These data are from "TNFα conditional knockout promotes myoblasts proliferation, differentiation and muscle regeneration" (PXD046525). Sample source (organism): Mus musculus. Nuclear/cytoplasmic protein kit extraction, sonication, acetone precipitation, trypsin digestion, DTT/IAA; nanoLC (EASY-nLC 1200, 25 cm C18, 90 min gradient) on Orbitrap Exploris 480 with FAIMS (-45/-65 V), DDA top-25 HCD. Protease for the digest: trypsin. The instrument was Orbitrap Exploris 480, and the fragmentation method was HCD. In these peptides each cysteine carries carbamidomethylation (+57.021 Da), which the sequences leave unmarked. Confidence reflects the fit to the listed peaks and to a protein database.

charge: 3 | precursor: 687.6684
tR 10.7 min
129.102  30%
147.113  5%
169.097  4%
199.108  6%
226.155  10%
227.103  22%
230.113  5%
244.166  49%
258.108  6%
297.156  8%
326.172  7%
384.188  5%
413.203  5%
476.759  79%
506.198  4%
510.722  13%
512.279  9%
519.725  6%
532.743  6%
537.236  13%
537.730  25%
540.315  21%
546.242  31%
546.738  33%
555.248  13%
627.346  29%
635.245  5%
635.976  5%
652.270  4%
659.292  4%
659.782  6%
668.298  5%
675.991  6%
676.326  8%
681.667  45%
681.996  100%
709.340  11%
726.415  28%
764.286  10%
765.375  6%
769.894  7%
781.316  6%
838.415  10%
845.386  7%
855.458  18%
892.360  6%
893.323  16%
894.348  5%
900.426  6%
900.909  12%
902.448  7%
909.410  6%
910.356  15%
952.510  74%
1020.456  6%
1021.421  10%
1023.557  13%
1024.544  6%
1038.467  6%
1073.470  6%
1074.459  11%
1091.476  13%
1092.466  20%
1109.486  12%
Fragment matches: 147.113: y1+ +K, 244.166: y2+ +P, 540.315: y5+ +PAQ, 627.346: y6+ +S, 726.415: y7+ +V, 855.458: y8+ +E, 952.510: y9+ +P, 476.759: y9++, 1023.557: y10+ +A, 512.279: y10++, 769.894: y14++, 838.415: y15++ +H, 902.448: y16++ +Q, 258.108: b2+ +QE, 652.270: b5+ +QHE, 781.316: b6+ +E, 910.356: b7+ +E, 519.725: b8++ +K, 1109.486: b9+ +A, 555.248: b9++, 668.298: b11++ +PE, 845.386: b15++, 909.410: b16++ +Q, 129.102: y1-H2O+, 226.155: y2-H2O+, 506.198: b4-NH3+, 635.245: b5-NH3+, 764.286: b6-NH3+, 893.323: b7-NH3+, 1021.421: b8-NH3+, 510.722: b8-H2O++, 1091.476: b9-H2O+, 1092.466: b9-NH3+, 546.242: b9-H2O++, 546.738: b9-NH3++, 659.292: b11-H2O++, 659.782: b11-NH3++, 900.426: b16-H2O++, 900.909: b16-NH3++, 230.113: a2+, 681.667: precursor-H2O+++, 681.996: precursor-NH3+++, 169.097: int AP, 199.108: int PE-CO, 227.103: int PE, 297.156: int PAQ, 326.172: int PEV, 384.188: int SPAQ, 413.203: int PEVS
Match: QEQHEEEKAPEVSPAQPK
Confidence: 0.99
Could also be: -
Modified residues: none
Formula: C87H137N25O33
Calculated mass: 2059.9811 Da
Explained intensity: 87%
Bond coverage: 15 of 17
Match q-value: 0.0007
Precursor neutral mass: 2059.983 Da